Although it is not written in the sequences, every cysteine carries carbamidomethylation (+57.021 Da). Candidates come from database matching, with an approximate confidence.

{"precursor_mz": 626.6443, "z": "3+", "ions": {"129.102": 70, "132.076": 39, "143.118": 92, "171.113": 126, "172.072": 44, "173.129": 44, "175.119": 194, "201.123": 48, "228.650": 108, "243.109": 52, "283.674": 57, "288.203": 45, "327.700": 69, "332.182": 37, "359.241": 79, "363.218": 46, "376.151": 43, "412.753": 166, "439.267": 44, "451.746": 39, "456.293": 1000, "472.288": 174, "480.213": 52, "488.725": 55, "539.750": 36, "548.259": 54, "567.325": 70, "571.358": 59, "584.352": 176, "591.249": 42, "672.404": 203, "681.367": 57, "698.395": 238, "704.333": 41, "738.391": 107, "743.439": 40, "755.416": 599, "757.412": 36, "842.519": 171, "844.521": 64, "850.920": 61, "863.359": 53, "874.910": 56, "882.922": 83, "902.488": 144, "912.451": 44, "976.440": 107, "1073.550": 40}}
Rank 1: IN(+0.98)M(+15.99)KAETGNFGNQPALR (98%)
Modified residues: deamidation on N2 and oxidation on M3; Molecular formula: C79H128N24O27S; Calculated monoisotopic mass: 1876.9101 Da; Precursor error: +0.5 ppm; Bond coverage: 12 of 16; Protein: Vitellogenin-A2 (P18709); Observed mass: 1876.911 Da
Fragment assignments:
  172.072 internal GN
  175.119 y(1)+
  201.123 a(2)+
  228.650 y(4)++
  243.109 internal NQ
  288.203 y(2)+
  359.241 y(3)+
  376.151 b(3)+
  439.267 y(4)-NH3+
  451.746 y(8)++
  456.293 y(4)+
  480.213 b(9)-NH3++
  488.725 b(9)++
  567.325 y(5)-NH3+
  584.352 y(5)+
  681.367 y(6)-NH3+
  698.395 y(6)+
  704.333 b(6)+
  738.391 y(7)-NH3+
  755.416 y(7)+
  850.920 y(16)-CH4SO++
  882.922 y(16)++
  902.488 y(8)+
  976.440 b(9)+
  1073.550 y(10)+

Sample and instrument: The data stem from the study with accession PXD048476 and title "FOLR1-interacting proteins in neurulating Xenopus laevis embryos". The sample was taken from Xenopus laevis. Proteins were cut into peptides with trypsin. What were the spectra measured on? Q Exactive.